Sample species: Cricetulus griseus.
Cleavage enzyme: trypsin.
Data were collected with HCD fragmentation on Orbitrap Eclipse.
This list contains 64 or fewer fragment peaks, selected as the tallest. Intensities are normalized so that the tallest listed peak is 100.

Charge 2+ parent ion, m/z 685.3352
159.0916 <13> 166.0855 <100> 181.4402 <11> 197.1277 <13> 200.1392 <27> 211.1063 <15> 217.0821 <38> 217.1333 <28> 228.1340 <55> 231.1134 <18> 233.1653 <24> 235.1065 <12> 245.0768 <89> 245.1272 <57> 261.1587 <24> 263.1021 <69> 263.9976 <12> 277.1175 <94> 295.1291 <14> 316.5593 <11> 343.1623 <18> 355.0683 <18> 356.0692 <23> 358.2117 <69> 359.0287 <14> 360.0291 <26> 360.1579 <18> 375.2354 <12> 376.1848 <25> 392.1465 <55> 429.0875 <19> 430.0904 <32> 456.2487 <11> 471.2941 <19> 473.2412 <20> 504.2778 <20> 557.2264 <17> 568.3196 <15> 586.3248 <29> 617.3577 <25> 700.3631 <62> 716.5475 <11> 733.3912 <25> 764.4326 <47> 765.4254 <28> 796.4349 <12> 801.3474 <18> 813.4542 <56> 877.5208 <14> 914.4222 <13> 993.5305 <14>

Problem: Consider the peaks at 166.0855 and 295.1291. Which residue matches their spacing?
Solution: The interval measures 129.0436 and matches glutamate (E), residue mass 129.0426.

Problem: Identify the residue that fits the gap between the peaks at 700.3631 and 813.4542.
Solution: The gap comes to 113.0911. The residue that fits is leucine or isoleucine (L/I), residue mass 113.0841.

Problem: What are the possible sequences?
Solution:
- NLDPFLLFDEF (99%)

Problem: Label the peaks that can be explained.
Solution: y1 166.0855; y2-H2O 277.1175; internal PFL 358.2117; b6 700.3631; b7 813.4542; b2 228.1340; y3-H2O 392.1465; a2 200.1392; internal PFLLFD 733.3912; internal LFD 376.1848; internal LDPF 473.2412; internal PFLL 471.2941; b3 343.1623; internal DPF 360.1579; y4 557.2264; b2-NH3 211.1063; y2 295.1291; b7-NH3 796.4349

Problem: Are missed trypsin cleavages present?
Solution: Zero missed sites.

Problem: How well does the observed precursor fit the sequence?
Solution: Error -3.2 ppm vs. calculated m/z 685.3374.